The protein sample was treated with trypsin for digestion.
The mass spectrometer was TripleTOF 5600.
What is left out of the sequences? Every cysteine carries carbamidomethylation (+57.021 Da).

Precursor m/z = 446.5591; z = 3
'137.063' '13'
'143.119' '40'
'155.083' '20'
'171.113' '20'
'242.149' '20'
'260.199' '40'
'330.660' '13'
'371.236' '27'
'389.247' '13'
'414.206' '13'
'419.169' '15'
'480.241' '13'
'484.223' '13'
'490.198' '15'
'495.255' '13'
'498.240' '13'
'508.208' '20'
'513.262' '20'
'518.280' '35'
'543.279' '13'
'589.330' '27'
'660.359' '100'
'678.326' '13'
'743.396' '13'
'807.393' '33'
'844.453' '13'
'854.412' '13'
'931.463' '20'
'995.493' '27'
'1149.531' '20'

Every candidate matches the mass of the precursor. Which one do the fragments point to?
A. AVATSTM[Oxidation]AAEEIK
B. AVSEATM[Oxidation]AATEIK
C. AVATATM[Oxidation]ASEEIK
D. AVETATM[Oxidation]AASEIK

Answer: A

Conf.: confident
Peaks accounted for:
143.12  a2
171.11  b2
242.15  b3
260.20  y2
371.24  y3-H2O
389.25  y3
498.24  y9^2
513.26  b6-H2O
518.28  y4
589.33  y5
660.36  y6
678.33  b7
743.40  y7-CH4SO
807.39  y7
1149.53  y11-H2O